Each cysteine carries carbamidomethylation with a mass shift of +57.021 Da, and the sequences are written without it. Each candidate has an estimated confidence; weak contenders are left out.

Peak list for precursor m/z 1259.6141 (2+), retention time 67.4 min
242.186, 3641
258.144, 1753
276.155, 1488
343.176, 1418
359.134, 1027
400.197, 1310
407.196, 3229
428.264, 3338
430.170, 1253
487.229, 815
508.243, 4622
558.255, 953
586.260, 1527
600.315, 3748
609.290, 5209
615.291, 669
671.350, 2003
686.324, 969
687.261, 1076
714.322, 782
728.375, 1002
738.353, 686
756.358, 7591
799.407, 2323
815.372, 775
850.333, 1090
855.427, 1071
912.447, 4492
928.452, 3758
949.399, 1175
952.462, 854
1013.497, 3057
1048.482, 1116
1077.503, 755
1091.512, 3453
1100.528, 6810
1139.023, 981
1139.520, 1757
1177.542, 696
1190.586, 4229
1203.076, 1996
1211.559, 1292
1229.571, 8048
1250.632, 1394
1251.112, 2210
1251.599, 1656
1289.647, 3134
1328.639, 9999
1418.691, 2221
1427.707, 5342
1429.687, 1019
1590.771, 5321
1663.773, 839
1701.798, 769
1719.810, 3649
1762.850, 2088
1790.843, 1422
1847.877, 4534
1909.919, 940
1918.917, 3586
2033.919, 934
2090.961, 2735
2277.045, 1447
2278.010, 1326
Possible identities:
#1 IKWGDAGAEYVVESTGVFTTMEK (prob. 99%)
PTMs: none
Chemical formula: C113H172N26O37S
Precursor error: +1.6 ppm
Matched intensity: 86%
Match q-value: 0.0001
Protein match: Glyceraldehyde-3-phosphate dehydrogenase (GAPDH, P04406)
Location: 85-107
Precursor neutral mass: 2517.214 Da
Order not fixed by the main ion series: E22-K23
Identified fragments:
y2 276.155
y3 407.196
y4 508.243
y5 609.290
y6 756.358
y7 855.427
y8 912.447
y9 1013.497
y10 1100.528
y11 1229.571
y11++ 615.291
y12 1328.639
y13 1427.707
y14 1590.771
y15 1719.810
y16 1790.843
y17 1847.877
y18 1918.917
y19 2033.919
y20 2090.961
y21 2277.045
y21++ 1139.023
y22++ 1203.076
b2 242.186
b3 428.264
b5 600.315
b6 671.350
b7 728.375
b8 799.407
b9 928.452
b10 1091.512
b11 1190.586
b12 1289.647
b13 1418.691
b17 1762.850
b18 1909.919
y2-H2O 258.144
y6-H2O 738.353
y11-H2O 1211.559
y15-H2O 1701.798
b22-H2O++ 1177.542
internal-WGD 359.134
internal-WGDA 430.170
internal-KWGD 487.229
y21++ iso1 1139.520

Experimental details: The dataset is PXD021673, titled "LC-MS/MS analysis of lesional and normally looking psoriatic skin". Organism: Homo sapiens. Sample details: material: healthy skin; clinical group: healthy volunteer. The proteins were cleaved with trypsin. Instrument: Q Exactive; fragmentation: HCD.